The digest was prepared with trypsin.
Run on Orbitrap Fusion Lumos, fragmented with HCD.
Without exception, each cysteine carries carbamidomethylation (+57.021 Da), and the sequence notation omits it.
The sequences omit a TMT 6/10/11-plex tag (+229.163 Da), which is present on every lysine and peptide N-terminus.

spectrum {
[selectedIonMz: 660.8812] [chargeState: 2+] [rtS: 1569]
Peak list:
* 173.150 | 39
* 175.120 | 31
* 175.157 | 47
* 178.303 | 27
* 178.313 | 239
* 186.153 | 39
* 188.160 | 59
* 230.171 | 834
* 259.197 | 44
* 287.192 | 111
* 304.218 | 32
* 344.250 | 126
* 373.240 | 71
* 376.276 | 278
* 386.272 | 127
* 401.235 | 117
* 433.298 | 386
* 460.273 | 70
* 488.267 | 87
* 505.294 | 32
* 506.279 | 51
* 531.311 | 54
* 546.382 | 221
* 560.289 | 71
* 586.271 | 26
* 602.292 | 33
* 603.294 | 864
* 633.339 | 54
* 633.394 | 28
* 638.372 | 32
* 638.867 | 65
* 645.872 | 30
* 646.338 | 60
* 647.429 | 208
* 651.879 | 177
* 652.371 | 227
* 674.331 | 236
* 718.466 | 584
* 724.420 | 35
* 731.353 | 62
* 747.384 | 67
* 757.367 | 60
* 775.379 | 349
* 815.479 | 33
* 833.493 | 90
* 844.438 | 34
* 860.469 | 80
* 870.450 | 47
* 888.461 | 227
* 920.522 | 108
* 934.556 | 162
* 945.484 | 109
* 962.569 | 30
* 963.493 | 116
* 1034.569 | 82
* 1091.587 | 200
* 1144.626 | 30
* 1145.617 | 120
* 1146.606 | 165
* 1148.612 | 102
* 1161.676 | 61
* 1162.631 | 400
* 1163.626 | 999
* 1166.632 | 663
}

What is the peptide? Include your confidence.
1. GNSDATLGK (prob. 99%)

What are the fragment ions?
230.17 is intact tag, 259.20 is a1, 287.19 is b1, 373.24 is a2, 376.28 is y1, 401.24 is b2, 433.30 is y2, 460.27 is a3, 488.27 is b3, 546.38 is y3, 586.27 is b4-NH3, 603.29 is b4, 646.34 is a5, 647.43 is y4, 651.88 is p-H2O++, 652.37 is p-NH3++, 674.33 is b5, 718.47 is y5, 747.38 is a6, 757.37 is b6-H2O, 775.38 is b6, 815.48 is y6-H2O, 833.49 is y6, 860.47 is a7, 870.45 is b7-H2O, 888.46 is b7, 920.52 is y7, 945.48 is b8, 1034.57 is y8

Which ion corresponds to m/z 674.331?
m/z 674.331, ion b5, the first 5 residues (GNSDA), charge 1+.

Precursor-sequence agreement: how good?
Using the theoretical m/z of 660.8798, one obtains an error of +2.1 ppm.

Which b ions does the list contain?
b1, b2, b3, b4, b5, b6, b7 and b8.

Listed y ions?
y1, y2, y3, y4, y5, y6, y7 and y8.